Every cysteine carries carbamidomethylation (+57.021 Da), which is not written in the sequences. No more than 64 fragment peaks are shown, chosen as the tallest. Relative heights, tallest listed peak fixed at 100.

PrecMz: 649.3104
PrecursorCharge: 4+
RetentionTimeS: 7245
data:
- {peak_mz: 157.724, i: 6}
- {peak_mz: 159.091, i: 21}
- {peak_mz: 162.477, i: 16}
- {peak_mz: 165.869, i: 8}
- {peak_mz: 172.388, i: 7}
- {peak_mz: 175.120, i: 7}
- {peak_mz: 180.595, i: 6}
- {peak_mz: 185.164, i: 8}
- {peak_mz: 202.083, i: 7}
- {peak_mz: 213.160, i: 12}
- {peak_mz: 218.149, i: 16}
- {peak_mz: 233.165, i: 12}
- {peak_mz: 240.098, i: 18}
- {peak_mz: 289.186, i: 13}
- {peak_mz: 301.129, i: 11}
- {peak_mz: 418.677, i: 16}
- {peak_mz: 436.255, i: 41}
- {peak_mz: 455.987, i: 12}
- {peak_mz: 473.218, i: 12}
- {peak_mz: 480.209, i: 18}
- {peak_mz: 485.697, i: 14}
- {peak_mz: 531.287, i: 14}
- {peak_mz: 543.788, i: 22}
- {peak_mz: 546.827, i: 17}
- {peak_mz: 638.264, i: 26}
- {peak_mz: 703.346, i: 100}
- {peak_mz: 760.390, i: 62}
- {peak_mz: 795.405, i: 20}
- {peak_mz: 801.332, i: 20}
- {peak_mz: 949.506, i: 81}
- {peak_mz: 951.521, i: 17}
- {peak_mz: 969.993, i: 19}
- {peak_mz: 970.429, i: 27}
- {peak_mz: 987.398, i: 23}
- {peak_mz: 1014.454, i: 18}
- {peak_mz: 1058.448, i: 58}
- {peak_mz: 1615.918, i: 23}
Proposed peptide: EQNFHYWALFDGHGGSGAALFAAK 0.90
Modifications: none; Formula: C121H164N32O33; Calculated monoisotopic mass: 2593.2139 Da; Error: -0.5 ppm; Bonds covered: 7 of 23; Stretches of unproven order: E1-W7, A8-L9, F10-G12, G14-L20, A23-K24
Fragment assignments: 703.346 = y15 2+; 949.506 = y11; 1058.448 = b8-H2O; 436.255 = y4; 638.264 = b5-H2O; 543.788 = y12 2+; 159.091 = immonium W; 795.405 = y17 2+; 801.332 = b6-H2O; 240.098 = b2-H2O; 218.149 = y2; 289.186 = y3; 301.129 = internal HY; 202.083 = internal GGS

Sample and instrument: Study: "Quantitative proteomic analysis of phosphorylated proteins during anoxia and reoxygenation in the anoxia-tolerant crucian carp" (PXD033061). Source species: Carassius carassius. Recorded for this sample: material: brain; extract: phosphopeptides (TiO2 enrichment). Protein digestion was performed with trypsin. These spectra were measured on Q Exactive.